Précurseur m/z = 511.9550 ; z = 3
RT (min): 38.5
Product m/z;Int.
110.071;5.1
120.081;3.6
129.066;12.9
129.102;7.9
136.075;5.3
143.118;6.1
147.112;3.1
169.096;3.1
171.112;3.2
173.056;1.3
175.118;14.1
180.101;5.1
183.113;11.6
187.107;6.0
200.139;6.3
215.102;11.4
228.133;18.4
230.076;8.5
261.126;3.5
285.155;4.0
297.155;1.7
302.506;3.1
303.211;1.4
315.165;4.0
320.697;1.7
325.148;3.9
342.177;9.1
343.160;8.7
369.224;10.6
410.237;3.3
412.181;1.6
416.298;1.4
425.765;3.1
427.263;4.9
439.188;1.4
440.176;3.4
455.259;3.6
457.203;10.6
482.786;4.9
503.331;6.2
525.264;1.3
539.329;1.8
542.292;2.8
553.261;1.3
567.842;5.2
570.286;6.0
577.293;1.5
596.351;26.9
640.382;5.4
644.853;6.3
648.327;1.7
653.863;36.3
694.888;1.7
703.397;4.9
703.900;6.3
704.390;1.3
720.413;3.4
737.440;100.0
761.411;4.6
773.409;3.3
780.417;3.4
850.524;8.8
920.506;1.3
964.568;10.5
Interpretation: GAVDGGLNIPHSLKR
Confidence: 99%
Modifications: none
Molecular formula: C66H112N22O20
Precursor mass error: +0.6 ppm
Matched intensity: 82%
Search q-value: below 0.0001
From protein: Large ribosomal subunit protein uL18 (A0A7M7GB40)
Order not fixed by the main ion series: G1-A2
Fragment matches: 110.071: immonium H; 129.066: b2; 143.118: AV-CO internal; 171.112: AV internal; 173.056: DG internal; 175.118: y1; 187.107: VD-CO internal; 200.139: a3; 215.102: VD internal; 228.133: b3; 230.076: DGG internal; 285.155: GLN internal; 303.211: y2; 315.165: a4; 320.697: y5++; 325.148: b4-H2O; 342.177: GGLN internal; 343.160: b4; 369.224: y6++; 416.298: y3; 425.765: y7++; 439.188: b6-H2O; 457.203: b6; 482.786: y8++; 503.331: y4; 539.329: y9++; 542.292: a7; 567.842: y10++; 570.286: b7; 596.351: y11++; 640.382: y5; 644.853: y12-H2O++; 653.863: y12++; 694.888: y13-NH3++; 703.397: y13++; 703.900: y13++ 13C; 720.413: y6-NH3; 737.440: y6; 850.524: y7; 964.568: y8

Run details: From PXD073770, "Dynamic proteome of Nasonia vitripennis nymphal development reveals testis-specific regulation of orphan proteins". Species: Nasonia vitripennis. Protease: trypsin. Which instrument? Q Exactive HF.